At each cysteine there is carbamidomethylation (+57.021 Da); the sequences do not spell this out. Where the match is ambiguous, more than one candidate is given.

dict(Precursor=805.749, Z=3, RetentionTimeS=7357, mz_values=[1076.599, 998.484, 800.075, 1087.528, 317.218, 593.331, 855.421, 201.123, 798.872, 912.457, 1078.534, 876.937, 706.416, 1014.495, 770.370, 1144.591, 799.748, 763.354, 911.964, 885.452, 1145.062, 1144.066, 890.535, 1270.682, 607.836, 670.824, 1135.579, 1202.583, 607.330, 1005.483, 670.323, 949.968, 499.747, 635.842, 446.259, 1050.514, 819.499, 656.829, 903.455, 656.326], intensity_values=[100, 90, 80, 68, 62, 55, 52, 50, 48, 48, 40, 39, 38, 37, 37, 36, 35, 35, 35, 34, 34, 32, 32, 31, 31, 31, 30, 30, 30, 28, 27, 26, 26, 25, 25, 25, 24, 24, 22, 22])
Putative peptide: KLFQEQQNEGHGEALLFEGIK (very strong, 99%)
Molecular formula: C108H167N29O34
Share of listed intensity explained: 71%
Precursor neutral mass: 2414.225 Da
Ion assignments:
317.218 y3
446.259 y4
593.331 y5
607.330 y11^2
607.836 y11^2 iso1
635.842 y12^2
670.323 b11^2
670.824 b11^2 iso1
706.416 y6
763.354 b13^2
798.872 b14^2
799.748 precursor-H2O^3
800.075 precursor-NH3^3
819.499 y7
855.421 b15^2
876.937 y16-NH3^2
885.452 y16^2
890.535 y8
903.455 b16-NH3^2
911.964 b16^2
949.968 y17^2
1005.483 y18-NH3^2
1076.599 y10
1078.534 b19^2
1087.528 y19^2
1144.066 y20^2
1202.583 b10
1270.682 y12

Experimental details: The analysed material came from Homo sapiens. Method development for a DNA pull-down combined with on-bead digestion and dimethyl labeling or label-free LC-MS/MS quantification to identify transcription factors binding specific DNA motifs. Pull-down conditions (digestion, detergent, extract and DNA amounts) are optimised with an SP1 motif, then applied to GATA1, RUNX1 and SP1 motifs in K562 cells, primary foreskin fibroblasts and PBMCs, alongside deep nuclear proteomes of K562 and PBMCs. The sample: material: peripheral blood mononuclear cell nuclear extract; treatment: none (nuclear proteome); extract: nuclear extract, FASP digest; method: label-free, SAX fractionation; fraction: SAX pH 4. Ions fragmented via HCD.